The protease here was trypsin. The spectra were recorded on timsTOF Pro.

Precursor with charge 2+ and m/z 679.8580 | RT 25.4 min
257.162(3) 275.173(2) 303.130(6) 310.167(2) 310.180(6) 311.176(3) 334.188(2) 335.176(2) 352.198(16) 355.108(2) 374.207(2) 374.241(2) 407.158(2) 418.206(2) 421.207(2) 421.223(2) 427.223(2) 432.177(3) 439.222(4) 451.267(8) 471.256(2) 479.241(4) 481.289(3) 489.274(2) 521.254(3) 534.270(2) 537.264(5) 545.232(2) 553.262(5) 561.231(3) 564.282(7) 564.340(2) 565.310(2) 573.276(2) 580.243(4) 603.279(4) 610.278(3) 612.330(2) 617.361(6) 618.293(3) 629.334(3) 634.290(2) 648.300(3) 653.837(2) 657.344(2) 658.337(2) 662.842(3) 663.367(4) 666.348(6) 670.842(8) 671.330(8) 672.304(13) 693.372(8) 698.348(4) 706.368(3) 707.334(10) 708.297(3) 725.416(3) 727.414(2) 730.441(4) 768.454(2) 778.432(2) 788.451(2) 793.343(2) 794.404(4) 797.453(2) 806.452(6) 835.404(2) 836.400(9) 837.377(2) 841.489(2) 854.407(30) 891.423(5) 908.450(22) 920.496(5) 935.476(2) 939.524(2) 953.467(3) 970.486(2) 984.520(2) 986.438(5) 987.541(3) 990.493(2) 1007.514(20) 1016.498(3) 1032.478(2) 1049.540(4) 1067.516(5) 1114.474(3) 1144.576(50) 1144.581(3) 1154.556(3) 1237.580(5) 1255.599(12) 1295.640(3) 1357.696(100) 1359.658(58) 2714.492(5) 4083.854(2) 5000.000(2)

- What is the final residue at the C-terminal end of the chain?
  Lysine (K)

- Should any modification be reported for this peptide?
  No, there is none to report.

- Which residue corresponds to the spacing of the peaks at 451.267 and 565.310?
  It works out to 114.043, which fits asparagine (N) (residue mass 114.043).

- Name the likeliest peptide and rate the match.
  TLHVNQLNEYK [0.99]

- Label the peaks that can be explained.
  310.180 [y2], 334.188 [b3-H2O], 352.198 [b3], 407.158 [NEY internal], 421.207 [y3-H2O], 439.222 [y3], 451.267 [b4], 553.262 [y4], 564.282 [y9-NH3++], 565.310 [b5], 629.334 [y10++], 666.348 [y5], 693.372 [b6], 788.451 [b7-H2O], 794.404 [y6], 806.452 [b7], 891.423 [y7-NH3], 908.450 [y7], 920.496 [b8], 990.493 [y8-NH3], 1007.514 [y8], 1049.540 [b9], 1144.576 [y9]